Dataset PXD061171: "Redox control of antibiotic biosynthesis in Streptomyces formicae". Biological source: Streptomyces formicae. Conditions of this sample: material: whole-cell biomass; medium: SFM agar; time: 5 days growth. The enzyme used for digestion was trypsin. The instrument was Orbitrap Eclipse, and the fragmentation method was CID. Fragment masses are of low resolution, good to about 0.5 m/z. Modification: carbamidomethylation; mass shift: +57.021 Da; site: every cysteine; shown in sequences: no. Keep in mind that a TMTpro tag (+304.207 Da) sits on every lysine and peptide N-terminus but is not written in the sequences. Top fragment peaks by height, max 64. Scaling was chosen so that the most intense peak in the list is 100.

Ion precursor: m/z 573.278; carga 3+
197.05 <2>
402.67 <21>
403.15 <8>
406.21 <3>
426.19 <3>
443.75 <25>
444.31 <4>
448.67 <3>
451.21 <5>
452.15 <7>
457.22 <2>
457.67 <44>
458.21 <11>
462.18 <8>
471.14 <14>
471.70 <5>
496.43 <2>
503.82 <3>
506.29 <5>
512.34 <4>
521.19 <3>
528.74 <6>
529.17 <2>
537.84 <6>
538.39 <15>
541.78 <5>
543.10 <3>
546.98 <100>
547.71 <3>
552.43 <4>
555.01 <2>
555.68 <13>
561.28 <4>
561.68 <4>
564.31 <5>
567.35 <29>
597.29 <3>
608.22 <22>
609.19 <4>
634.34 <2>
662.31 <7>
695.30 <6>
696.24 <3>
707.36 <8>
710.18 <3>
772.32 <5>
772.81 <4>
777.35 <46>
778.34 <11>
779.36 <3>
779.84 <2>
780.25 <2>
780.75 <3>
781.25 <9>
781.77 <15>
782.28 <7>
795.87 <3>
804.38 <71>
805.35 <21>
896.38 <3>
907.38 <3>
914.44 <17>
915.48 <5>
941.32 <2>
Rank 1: NGWDHPVSWCR
Confidence in the match: 99%
Also possible: none
Mods: only the fixed ones; Molecular formula: C70[13C]7H109N21[15N]2O20S; Share of listed intensity explained: 68%; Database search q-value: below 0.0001; Neutral mass: 1716.812 Da
Peak identities:
* 521.19 = y(3)
* 608.22 = y(4)
* 707.36 = y(5)
* 804.38 = y(6)
* 402.67 = y(6)^2
* 471.14 = y(7)^2
* 528.74 = y(8)^2
* 662.31 = b(3)
* 777.35 = b(4)
* 914.44 = b(5)
* 457.67 = b(5)^2
* 506.29 = b(6)^2
* 555.68 = b(7)^2
* 772.32 = b(10)^2
* 896.38 = b(5)-18
* 546.98 = b(7)-18^2
* 634.34 = a(3)
* 567.35 = precursor-18^3
* 609.19 = y(4) 13C
* 778.34 = b(4) 13C
* 805.35 = y(6) 13C
* 915.48 = b(5) 13C